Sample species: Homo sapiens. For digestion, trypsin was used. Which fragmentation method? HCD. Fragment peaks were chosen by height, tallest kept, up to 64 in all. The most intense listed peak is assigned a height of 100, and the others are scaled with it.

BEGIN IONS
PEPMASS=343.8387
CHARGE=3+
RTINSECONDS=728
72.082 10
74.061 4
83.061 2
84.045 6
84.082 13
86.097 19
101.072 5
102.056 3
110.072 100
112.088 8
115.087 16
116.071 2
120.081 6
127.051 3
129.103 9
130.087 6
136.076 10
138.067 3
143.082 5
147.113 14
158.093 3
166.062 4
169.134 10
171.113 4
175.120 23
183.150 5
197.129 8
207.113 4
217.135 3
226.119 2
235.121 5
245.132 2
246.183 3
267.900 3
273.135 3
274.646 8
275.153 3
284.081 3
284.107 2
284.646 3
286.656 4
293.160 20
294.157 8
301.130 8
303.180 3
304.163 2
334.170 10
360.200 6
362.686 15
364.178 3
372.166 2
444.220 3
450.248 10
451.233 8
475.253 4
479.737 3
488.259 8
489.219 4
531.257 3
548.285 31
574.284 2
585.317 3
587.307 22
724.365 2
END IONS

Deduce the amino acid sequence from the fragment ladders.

The 3+ precursor ion, m/z 343.8387, has neutral mass 1028.494 Da.

y ladder as read from the C-terminus, with water plus a proton (19.018) as the base:
y1 175.120: +156.102 = R
y2 303.180: +128.060 = Q
y3 450.248: +147.068 = F
y4 587.307: +137.059 = H
y5 724.365: +137.058 = H
Delta mass, final y ion to intact peptide (MH+): 305.14 = unidentified residues

The steps fix {305.14}HHFQR, where a mass stands for residues that they leave open.

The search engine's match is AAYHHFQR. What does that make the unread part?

AAY weighs 305.138, for the gap of 305.14.
Whole peptide: calculated 1028.494 Da, measured 1028.494.

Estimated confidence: 99%
Identified fragments:
m/z 84.045: imm Q-NH3
m/z 101.072: imm Q
m/z 110.072: imm H
m/z 112.088: imm R-NH3
m/z 115.087: a2+
m/z 120.081: imm F
m/z 136.076: imm Y
m/z 143.082: b2+
m/z 158.093: y1-NH3+
m/z 175.120: y1+
m/z 273.135: YH-CO internal
m/z 294.157: y4++
m/z 301.130: YH internal
m/z 303.180: y2+
m/z 362.686: y5++
m/z 372.166: AYH internal
m/z 444.220: y6++
m/z 450.248: y3+
m/z 479.737: y7++
m/z 587.307: y4+
m/z 724.365: y5+